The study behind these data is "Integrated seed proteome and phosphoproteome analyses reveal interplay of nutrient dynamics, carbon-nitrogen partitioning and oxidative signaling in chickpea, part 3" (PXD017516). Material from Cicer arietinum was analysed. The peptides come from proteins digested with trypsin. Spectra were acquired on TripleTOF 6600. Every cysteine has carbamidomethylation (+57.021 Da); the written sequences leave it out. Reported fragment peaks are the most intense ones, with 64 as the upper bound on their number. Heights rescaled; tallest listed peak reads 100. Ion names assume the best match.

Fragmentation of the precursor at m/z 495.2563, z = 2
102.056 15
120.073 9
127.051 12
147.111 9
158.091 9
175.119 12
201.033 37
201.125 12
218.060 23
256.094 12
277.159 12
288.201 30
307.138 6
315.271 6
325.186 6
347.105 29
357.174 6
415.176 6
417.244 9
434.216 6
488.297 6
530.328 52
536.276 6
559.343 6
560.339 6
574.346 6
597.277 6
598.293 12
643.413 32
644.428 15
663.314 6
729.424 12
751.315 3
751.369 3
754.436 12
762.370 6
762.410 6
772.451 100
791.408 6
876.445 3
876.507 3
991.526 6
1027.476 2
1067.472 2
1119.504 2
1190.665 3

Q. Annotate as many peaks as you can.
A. y1 +R (175.119), y2 +I (288.201), y3 +E (417.244), y4 +I (530.328), y5 +I (643.413), y6 +E (772.451), b2 +GC (218.060), b3 +E (347.105), y1-NH3 (158.091), y6-H2O (754.436), imm(E) (102.056)

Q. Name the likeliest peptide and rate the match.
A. GCEIIEIR
Certainty: confident

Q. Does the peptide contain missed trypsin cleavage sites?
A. None.

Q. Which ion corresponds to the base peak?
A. m/z 772.451 = y6; the last 6 residues (EIIEIR), charge 1+.

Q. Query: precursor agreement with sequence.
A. The calculated m/z comes out at 495.2579, for an error of -3.1 ppm.